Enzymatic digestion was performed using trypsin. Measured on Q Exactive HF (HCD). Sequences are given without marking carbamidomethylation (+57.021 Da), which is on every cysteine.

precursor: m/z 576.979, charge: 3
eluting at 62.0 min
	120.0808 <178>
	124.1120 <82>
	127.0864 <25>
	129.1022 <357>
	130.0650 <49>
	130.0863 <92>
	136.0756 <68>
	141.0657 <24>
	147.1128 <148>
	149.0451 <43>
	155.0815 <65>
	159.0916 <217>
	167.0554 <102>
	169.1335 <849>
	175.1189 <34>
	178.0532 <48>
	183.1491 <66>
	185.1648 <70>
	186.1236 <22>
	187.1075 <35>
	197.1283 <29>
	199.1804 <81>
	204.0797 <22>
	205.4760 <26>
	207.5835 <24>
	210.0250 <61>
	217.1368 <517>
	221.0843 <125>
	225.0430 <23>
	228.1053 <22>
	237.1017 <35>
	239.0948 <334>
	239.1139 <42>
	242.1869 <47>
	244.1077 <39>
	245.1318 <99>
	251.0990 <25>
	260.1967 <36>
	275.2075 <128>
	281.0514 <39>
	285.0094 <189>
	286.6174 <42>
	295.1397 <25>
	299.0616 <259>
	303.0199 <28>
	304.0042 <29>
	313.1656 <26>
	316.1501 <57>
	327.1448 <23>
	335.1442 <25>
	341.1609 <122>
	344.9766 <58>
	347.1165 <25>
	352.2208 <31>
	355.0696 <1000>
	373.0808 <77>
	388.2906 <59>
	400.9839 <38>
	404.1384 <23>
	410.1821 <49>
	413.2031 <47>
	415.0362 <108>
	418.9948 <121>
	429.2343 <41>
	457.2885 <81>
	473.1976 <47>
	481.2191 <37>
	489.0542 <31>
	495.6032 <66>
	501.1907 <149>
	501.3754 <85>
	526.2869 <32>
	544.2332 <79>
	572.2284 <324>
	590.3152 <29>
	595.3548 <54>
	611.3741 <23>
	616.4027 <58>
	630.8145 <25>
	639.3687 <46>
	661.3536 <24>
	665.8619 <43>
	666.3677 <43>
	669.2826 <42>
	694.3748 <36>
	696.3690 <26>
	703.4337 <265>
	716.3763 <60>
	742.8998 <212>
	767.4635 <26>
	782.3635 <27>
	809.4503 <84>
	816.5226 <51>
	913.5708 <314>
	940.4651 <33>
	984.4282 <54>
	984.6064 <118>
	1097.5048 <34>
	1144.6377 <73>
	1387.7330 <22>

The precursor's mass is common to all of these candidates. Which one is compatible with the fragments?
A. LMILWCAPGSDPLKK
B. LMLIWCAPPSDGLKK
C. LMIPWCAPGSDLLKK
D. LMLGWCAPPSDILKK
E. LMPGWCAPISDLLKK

LMPGWCAPISDLLKK, listed as E.

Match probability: 99%
Interpreted peaks: 147.1128: y1; 275.2075: y2; 388.2906: y3; 501.3754: y4; 616.4027: y5; 703.4337: y6; 352.2208: y6(2+); 816.5226: y7; 913.5708: y8; 457.2885: y8(2+); 984.6064: y9; 1144.6377: y10; 665.8619: y11(2+); 1387.7330: y12; 694.3748: y12(2+); 742.8998: y13(2+); 495.6032: y13(3+); 245.1318: b2; 129.1022: y1-18; 130.0863: y1-17; 217.1368: a2; 316.1501: int(ISD); 341.1609: int(PGW); 404.1384: int(GWC); 413.2031: int(PISD); 429.2343: int(ISDL); 501.1907: int(PGWC); 526.2869: int(PISDL); 572.2284: int(PGWCA); 639.3687: int(PISDLL); 669.2826: int(PGWCAP); 159.0916: W immonium; 666.3677: y11(2+) 13C